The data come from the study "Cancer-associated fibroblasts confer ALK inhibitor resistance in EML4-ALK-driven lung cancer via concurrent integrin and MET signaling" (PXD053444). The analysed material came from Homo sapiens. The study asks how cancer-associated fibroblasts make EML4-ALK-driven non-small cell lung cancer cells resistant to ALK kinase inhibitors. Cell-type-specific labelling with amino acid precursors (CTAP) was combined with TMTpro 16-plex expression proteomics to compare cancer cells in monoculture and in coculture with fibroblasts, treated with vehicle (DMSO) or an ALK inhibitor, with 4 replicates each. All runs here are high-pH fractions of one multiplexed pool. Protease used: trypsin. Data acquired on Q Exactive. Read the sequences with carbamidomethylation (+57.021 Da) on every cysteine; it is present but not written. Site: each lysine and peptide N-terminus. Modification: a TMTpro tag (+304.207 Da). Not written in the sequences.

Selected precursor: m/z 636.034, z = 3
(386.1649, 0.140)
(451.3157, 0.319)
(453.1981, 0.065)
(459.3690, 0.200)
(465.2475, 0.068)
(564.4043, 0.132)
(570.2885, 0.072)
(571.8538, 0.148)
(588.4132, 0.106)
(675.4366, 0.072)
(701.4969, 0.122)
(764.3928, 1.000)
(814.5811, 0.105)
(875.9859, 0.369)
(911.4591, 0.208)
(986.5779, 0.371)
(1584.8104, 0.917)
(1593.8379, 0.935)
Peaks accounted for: b4 (764.3928); y1 (451.3157); b5 (911.4591); y6(2+) (571.8538); y2 (564.4043); y3-NH3 (675.4366); b1 (465.2475)
Peptide candidates:
1. CALDFFRQIK, probability 99%
PTMs: only the fixed ones; Calculated monoisotopic mass: 1905.0792 Da; Matched intensity: 36%; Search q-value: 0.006; Protein match: NADH dehydrogenase [ubiquinone] 1 alpha subcomplex subunit 8 (NDUFA8, P51970); Residues: 66-75; Measured neutral mass: 1905.080 Da; Stretches of unproven order: A2-D4, F6-Q8